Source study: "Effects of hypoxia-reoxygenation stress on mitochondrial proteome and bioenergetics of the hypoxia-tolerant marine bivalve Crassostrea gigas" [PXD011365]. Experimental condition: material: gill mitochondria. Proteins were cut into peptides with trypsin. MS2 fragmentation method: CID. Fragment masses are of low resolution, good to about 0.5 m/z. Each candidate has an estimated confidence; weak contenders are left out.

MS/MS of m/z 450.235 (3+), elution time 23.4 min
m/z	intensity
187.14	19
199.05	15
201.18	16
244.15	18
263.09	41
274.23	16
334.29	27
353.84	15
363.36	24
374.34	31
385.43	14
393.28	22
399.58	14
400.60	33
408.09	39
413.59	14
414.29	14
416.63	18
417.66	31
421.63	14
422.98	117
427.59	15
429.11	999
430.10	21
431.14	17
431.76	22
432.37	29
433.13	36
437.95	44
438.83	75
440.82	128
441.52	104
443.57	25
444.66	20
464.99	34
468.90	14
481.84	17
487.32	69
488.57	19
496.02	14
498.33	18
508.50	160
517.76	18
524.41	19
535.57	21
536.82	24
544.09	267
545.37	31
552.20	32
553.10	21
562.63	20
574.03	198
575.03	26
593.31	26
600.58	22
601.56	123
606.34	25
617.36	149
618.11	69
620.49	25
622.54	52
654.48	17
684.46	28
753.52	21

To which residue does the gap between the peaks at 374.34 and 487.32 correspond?
The separation is 112.98, consistent with leucine or isoleucine (L/I) at residue mass 113.08.

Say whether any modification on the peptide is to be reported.
Yes. To report: oxidation on M1.

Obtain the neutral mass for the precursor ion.
The value is 1347.683 Da, the product of (m/z − 1.00728) and 3.

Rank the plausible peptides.
M[Oxidation]DASERGVLLNK
How sure: confident, 99%

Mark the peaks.
263.09 [b2], 374.34 [y3], 422.98 [b8-H2O²⁺], 431.76 [b8²⁺], 464.99 [y8²⁺], 487.32 [y4], 508.50 [y9²⁺], 544.09 [y10²⁺], 601.56 [y11²⁺]

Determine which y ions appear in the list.
y3, y4, y8, y9, y10 and y11.